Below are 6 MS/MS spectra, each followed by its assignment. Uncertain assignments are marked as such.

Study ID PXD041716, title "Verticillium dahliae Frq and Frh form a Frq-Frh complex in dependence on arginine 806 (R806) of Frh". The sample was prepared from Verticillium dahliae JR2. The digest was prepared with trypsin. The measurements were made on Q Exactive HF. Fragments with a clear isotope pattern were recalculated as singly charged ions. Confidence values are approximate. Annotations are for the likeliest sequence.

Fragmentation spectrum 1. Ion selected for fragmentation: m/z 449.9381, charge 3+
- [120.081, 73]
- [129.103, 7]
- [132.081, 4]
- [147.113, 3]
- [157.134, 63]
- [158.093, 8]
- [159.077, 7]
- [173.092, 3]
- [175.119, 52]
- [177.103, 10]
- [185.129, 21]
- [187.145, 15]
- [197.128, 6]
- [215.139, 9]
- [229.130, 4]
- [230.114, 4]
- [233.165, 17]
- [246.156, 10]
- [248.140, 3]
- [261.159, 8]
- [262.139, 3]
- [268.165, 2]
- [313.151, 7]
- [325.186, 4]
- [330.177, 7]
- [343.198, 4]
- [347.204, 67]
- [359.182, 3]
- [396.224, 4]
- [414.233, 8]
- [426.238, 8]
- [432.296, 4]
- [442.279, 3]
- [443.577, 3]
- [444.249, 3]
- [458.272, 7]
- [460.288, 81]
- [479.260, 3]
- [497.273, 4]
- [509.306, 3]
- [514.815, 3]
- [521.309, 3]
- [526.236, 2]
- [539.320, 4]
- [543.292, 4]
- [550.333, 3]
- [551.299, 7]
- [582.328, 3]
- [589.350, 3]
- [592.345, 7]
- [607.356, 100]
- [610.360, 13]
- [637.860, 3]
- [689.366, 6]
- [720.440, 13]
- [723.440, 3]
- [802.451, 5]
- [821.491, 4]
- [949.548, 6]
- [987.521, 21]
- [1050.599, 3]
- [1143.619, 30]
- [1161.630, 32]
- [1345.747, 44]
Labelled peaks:
175.119: y1
246.156: y2
347.204: y3
460.288: y4
607.356: y5
720.440: y6
821.491: y7
949.548: y9
1050.599: y10
185.129: b2
158.093: y1-NH3
229.130: y2-NH3
330.177: y3-NH3
442.279: y4-H2O
589.350: y5-H2O
509.306: b6-H2O
610.360: b7-H2O
723.440: b8-H2O
157.134: a2
159.077: int TG
173.092: int AT
187.145: int LT-CO
197.128: int LT-H2O
215.139: int LT
230.114: int TGA
233.165: int LF-CO
261.159: int LF
343.198: int ALTG
120.081: F immonium
Ranking:
1. LALTGATLFLTAR, confident, 99%

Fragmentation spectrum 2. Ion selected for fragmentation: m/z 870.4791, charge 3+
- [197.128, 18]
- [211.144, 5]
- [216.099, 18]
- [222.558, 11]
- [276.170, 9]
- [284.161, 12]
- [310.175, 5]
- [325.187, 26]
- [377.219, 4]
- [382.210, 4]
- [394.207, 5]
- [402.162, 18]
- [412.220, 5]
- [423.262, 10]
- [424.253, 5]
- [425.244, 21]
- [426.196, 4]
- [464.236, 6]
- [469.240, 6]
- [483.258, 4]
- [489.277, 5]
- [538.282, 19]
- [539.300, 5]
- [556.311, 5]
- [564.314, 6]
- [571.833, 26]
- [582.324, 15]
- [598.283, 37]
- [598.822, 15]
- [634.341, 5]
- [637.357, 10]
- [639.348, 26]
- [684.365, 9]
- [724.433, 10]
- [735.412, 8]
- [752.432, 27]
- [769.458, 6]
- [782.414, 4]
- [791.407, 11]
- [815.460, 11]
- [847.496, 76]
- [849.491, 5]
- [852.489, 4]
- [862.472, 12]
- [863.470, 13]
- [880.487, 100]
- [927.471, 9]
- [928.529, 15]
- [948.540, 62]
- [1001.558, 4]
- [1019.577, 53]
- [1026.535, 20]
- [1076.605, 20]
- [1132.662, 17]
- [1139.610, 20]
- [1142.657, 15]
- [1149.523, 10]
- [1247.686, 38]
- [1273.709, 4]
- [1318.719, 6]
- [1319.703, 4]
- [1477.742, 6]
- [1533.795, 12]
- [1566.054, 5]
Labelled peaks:
310.175: y2
423.262: y3
538.282: y4
637.357: y5
847.496: y7
424.253: y7 2+
948.540: y8
1019.577: y9
1132.662: y10
1247.686: y11
1318.719: y12
1533.795: y14
197.128: b2
325.187: b3
382.210: b4
469.240: b5
582.324: b6
639.348: b7
752.432: b8
880.487: b9
1076.605: b11
1477.742: b15
1001.558: y9-H2O
564.314: b6-H2O
735.412: b8-NH3
862.472: b9-H2O
863.470: b9-NH3
1273.709: b13-H2O
724.433: a8
852.489: a9
211.144: int PL
216.099: int SQ
284.161: int PVS
402.162: int SQAD
412.220: int QPVS
483.258: int PVSQA
598.283: int PVSQAD
Ranking:
1. PVQGSLGLQPVSQADLATPLVDLYK, confident, 99%

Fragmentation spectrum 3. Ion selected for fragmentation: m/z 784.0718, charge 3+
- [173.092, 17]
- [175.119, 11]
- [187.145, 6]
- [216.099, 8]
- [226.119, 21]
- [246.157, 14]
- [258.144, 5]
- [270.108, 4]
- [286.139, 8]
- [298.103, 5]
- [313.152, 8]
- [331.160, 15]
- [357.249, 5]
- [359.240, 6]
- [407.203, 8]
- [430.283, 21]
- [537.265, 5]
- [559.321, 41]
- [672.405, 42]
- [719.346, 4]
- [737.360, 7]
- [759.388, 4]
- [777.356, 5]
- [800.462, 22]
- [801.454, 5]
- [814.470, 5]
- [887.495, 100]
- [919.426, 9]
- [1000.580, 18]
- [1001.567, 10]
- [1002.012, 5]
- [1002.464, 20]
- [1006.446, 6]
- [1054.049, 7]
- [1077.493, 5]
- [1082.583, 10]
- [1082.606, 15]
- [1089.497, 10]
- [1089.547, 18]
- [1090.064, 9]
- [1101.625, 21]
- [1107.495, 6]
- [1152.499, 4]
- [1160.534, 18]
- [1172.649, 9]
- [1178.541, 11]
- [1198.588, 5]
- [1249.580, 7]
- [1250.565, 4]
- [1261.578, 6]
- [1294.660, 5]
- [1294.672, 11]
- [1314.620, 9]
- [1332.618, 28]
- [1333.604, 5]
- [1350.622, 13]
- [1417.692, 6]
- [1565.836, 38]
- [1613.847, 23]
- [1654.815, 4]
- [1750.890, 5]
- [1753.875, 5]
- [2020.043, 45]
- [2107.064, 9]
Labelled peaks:
175.119: y1
246.157: y2
359.240: y3
430.283: y4
559.321: y5
672.405: y6
800.462: y7
887.495: y8
1000.580: y9
1101.625: y10
1172.649: y11
1613.847: y16
1750.890: y17
2020.043: y20
2107.064: y21
1054.049: y21 2+
1089.547: y22 2+
173.092: b2
331.160: b4
737.360: b8
1006.446: b11
1107.495: b12
1178.541: b13
1249.580: b14
1350.622: b15
1002.012: y20-NH3 2+
226.119: b3-H2O
313.152: b4-H2O
719.346: b8-H2O
1089.497: b12-H2O
1160.534: b13-H2O
1332.618: b15-H2O
216.099: int SQ
270.108: int PDG
407.203: int PATH
Ranking:
1. ATASPATHPDGTAATLSQLEAIAR, confident, 99%

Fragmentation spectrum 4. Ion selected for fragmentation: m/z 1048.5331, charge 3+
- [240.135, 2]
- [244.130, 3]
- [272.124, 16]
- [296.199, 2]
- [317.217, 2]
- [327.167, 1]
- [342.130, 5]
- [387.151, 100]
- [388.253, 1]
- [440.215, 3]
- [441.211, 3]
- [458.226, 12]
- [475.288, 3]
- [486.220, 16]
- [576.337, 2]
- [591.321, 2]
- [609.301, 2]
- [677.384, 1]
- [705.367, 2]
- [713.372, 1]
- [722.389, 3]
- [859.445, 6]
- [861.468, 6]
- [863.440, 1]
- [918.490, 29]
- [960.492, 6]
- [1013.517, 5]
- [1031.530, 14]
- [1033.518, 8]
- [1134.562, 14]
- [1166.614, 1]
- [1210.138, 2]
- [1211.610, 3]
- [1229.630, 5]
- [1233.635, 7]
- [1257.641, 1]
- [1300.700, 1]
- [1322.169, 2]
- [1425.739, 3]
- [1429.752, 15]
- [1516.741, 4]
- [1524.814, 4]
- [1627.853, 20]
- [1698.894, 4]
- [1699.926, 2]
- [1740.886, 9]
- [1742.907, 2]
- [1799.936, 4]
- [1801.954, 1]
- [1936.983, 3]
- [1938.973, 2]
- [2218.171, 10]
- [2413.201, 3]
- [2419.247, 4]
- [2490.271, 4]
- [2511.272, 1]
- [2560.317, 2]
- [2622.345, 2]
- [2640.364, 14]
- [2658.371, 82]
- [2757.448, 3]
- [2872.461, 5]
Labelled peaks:
317.217: y3
388.253: y4
475.288: y5
576.337: y6
677.384: y7
861.468: y9
918.490: y10
1033.518: y11
1134.562: y12
1233.635: y13
1429.752: y15
1627.853: y17
1698.894: y18
1799.936: y19
1936.983: y20
2218.171: y23
1166.614: y24 2+
2419.247: y25
1210.138: y25 2+
2490.271: y26
2658.371: y28
2757.448: y29
2872.461: y30
272.124: b2
387.151: b3
486.220: b4
1516.741: b15
960.492: y20-NH3 2+
2640.364: y28-H2O
244.130: a2
458.226: a4
240.135: int PAA
296.199: int PVV
327.167: int PAAS
441.211: int PAASN
591.321: int PALHTA
Ranking:
1. (cam)-VDDVPAASNPALHTAPTPVVTDGPSTTSAAVK, likely, 70%

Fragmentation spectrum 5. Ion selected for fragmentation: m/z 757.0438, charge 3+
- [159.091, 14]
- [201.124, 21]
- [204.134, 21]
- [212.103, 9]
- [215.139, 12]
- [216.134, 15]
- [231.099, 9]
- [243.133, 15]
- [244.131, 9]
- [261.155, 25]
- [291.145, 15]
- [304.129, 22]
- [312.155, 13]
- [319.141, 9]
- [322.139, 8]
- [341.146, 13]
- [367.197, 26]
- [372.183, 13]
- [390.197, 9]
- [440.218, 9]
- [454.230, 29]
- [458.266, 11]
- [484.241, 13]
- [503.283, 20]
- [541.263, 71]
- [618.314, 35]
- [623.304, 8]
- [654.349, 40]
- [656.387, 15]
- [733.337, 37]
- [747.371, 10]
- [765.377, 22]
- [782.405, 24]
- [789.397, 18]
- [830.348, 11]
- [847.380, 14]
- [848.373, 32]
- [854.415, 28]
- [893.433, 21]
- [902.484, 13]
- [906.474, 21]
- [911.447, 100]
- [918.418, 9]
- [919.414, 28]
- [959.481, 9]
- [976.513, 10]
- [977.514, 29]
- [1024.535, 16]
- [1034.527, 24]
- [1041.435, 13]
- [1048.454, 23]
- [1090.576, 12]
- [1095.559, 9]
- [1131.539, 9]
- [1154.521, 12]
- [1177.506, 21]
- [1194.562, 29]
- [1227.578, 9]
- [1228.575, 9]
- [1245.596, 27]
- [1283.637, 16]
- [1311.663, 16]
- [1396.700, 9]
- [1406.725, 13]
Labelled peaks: no assignments
Ranking: unidentified

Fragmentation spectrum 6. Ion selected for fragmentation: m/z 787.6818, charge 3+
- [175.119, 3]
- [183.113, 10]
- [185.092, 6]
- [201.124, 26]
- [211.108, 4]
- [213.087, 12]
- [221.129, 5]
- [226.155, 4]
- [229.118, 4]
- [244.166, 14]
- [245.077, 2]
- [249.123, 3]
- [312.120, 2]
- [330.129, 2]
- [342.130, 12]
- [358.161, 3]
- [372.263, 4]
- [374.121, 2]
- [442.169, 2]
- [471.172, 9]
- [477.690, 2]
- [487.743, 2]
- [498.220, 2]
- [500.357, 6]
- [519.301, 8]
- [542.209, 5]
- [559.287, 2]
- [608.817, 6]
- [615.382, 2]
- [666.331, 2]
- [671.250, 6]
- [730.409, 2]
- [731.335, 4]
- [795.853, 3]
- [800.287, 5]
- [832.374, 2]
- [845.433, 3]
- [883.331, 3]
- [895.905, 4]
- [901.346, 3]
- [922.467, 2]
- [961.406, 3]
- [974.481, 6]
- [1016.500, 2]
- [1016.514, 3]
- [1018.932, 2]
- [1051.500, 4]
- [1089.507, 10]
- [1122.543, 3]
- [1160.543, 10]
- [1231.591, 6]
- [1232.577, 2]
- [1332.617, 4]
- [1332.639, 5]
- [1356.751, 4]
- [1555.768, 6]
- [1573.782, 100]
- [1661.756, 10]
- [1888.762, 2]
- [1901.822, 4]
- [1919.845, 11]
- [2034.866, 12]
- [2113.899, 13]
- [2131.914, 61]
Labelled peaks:
244.166: y2
372.263: y3
500.357: y4
615.382: y5
730.409: y6
845.433: y7
974.481: y8
487.743: y8 2+
1089.507: y9
1160.543: y10
1231.591: y11
1332.617: y12
731.335: y13 2+
795.853: y14 2+
1661.756: y15
895.905: y16 2+
1919.845: y17
2034.866: y18
2131.914: y19
229.118: b2
226.155: y2-H2O
1901.822: y17-H2O
2113.899: y19-H2O
211.108: b2-H2O
201.124: a2
185.092: int PD-CO
213.087: int PD
245.077: int DE
312.120: int EEA-H2O
330.129: int EEA
342.130: int PDE
374.121: int DEE
471.172: int PDEE
542.209: int PDEEA
671.250: int PDEEAE
Ranking:
1. EVPDEEAEETAADEDDDKKPK selected as M+1, confident, 99%